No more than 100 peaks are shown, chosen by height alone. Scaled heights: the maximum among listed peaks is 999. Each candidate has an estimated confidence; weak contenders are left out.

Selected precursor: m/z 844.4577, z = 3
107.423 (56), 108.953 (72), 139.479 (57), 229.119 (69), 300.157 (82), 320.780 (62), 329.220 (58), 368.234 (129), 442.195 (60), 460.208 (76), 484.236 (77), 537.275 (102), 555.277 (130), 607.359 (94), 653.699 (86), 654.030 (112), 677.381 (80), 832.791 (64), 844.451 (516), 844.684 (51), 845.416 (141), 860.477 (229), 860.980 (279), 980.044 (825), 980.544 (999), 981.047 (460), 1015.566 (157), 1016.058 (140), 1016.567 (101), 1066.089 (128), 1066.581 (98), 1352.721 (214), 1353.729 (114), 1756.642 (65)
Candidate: LDATTAPAAPAAKPADAQTSKPAAPAK 90%
PTMs: none
Theoretical neutral mass: 2530.3391 Da
Precursor error: +4.8 ppm
Bond coverage: 7 of 26
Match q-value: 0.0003
Source protein: Peptidoglycan-binding protein (C3Y92_17665, A0A4V0YR89)
Residues: 85-111
Residues the ladder does not order: L1-D2, P7-A9, P10-K13, P14-K27
Identified fragments: [(980.544, "y21++ 13C"), (980.044, "y21++"), (981.047, "y21++ 13C2"), (860.980, "y18++ 13C"), (860.477, "y18++"), (1352.721, "y14"), (1015.566, "y22++"), (555.277, "b6-H2O"), (368.234, "y4-H2O"), (1066.089, "y23++"), (1353.729, "y14 13C"), (1066.581, "y23++ 13C"), (300.157, "b3"), (484.236, "b5-H2O"), (229.119, "b2")]

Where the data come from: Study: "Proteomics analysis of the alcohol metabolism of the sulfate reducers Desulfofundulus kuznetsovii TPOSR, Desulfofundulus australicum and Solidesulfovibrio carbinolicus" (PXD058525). Peptides were produced with trypsin as the protease. Mass spectrometer Orbitrap Exploris 480, fragmentation HCD.